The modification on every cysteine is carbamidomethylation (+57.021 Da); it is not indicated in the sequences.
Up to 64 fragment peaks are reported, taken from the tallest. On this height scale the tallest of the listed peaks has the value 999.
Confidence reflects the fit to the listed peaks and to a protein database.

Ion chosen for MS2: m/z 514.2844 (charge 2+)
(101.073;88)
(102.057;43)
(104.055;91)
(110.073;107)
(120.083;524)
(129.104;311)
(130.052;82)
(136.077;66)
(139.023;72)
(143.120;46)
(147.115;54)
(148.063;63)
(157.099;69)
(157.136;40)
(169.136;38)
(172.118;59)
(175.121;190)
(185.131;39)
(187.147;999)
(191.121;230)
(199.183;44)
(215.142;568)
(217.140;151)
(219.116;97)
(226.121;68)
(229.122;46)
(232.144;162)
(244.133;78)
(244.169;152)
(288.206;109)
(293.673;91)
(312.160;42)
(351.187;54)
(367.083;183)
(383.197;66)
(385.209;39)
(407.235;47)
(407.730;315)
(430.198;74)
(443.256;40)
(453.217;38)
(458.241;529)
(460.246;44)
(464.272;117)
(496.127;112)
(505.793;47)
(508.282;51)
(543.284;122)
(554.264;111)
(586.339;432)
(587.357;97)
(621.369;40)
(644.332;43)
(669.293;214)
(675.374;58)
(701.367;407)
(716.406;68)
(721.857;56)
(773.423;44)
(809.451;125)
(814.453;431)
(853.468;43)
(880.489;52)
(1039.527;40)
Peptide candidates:
1. FASTITYPK (0.95)
Molecular formula: C49H74N10O14 | Calculated monoisotopic mass: 1026.5386 Da | Error: +15.2 ppm | Order not shown by the fragments: S3-T4
Peak assignments: 120.083 = F immonium, 129.104 = y1-H2O, 136.077 = Y immonium, 147.115 = y1, 191.121 = a2, 219.116 = b2, 244.169 = y2, 407.235 = y3, 508.282 = y4, 621.369 = y5, 809.451 = y7, 880.489 = y8

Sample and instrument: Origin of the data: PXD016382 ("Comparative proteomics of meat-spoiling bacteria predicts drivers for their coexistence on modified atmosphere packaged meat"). Conditions of this sample: material: bacterial cells; medium: meat simulation medium; time: exponential growth phase. Enzyme used for proteolysis: trypsin. Mass spectrometer Q Exactive HF-X, fragmentation HCD.